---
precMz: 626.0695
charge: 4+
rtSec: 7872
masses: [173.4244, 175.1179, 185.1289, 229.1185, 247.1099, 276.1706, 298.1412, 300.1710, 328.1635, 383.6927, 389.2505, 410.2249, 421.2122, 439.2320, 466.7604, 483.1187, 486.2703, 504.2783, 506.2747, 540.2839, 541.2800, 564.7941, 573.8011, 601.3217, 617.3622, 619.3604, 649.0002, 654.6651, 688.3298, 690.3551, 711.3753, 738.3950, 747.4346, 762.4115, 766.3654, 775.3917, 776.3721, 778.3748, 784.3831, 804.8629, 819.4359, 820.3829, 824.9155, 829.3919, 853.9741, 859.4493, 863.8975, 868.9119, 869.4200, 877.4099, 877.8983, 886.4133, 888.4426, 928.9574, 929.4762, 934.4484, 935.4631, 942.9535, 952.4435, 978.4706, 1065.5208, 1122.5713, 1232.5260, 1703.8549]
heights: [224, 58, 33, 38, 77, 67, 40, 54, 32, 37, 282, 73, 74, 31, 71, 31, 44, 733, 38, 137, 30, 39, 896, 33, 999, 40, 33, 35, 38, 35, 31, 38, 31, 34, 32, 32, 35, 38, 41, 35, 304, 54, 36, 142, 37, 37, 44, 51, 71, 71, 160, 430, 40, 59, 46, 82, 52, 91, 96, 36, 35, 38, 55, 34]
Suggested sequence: FKYTPEGELDKAYDNILDTLR
Confidence: 0.99
Modified residues: none | Formula: C113H173N27O37 | Calculated monoisotopic mass: 2500.2486 Da | Backbone bonds with an ion: 13 of 20 | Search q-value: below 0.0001 | Protein's organism: [Clostridium] asparagiforme | Neutral mass: 2500.249 Da | Residues whose order the peaks leave open: F1-K2, P5-E6, G7-E8, D10-A12, Y13-D14, T19-L20
Annotation: y1 = 175.12, y3 = 389.25, y4 = 504.28, y5 = 617.36, y9 = 1122.57, y17(3+) = 654.67, b2 = 276.17, b3 = 439.23, b4 = 540.28, b6 = 766.37, b6(2+) = 383.69, b8 = 952.44, b9 = 1065.52, b12(2+) = 690.36, b14(2+) = 829.39, b15(2+) = 886.41, b16(2+) = 942.95, y4-18 = 486.27, y15-18(2+) = 859.45, b14-18(2+) = 820.38, b15-18(2+) = 877.41, b15-17(2+) = 877.90, int. LD = 229.12

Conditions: Experimental condition: material: cell lysate; treatment: vehicle (DMSO); time: 4 h. Proteins were digested with trypsin. Mass spectrometer used: Orbitrap Fusion.